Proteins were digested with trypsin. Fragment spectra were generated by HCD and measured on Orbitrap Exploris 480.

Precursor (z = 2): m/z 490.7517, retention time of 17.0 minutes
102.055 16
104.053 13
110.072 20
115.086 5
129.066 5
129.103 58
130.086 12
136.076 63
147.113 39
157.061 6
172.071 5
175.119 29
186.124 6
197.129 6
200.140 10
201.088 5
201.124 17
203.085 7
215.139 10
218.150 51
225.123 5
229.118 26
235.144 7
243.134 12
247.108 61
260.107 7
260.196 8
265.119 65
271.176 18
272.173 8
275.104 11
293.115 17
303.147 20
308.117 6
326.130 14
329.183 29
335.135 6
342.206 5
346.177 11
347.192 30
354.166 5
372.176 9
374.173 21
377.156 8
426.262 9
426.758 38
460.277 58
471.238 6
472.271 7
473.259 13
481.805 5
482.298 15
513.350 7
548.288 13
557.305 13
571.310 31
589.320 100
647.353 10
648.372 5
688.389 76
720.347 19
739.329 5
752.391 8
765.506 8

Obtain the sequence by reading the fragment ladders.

For precursor m/z 490.7517 and charge 2+: neutral mass 979.489 Da.

y fragments, read from the C-terminus, starting with one water and one proton (19.018):
y1 147.113: +128.095 = K
y2 218.150: +71.037 = A
y3 347.192: +129.042 = E
y4 460.277: +113.085 = L/I
y5 589.320: +129.043 = E
y6 688.389: +99.069 = V
From the end of the y ladder to the whole peptide (MH+): 292.11 = possibly E + Y

Combined: <gap 292.11>VELEAK. These steps give only the mass of each gap. Leu and Ile weigh the same, so both are written L.

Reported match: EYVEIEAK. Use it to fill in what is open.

292.11 = EY (calculated 292.106)
The whole peptide comes to 979.486 Da, against 979.489 measured.

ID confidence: 0.99
Fragment ions: 147.113 is y1 +K | 218.150 is y2 +A | 347.192 is y3 +E | 460.277 is y4 +I | 589.320 is y5 +E | 688.389 is y6 +V | 293.115 is b2 +EY | 129.103 is y1-18 | 130.086 is y1-17 | 200.140 is y2-18 | 201.124 is y2-17 | 329.183 is y3-18 | 571.310 is y5-18 | 275.104 is b2-18 | 374.173 is b3-18 | 102.055 is a1 | 265.119 is a2 | 201.088 is internal-EA | 215.139 is internal-EI-28 | 225.123 is internal-EI-18 | 229.118 is internal-VE | 243.134 is internal-EI | 342.206 is internal-VEI | 354.166 is internal-EIE-18 | 372.176 is internal-EIE | 136.076 is immonium Y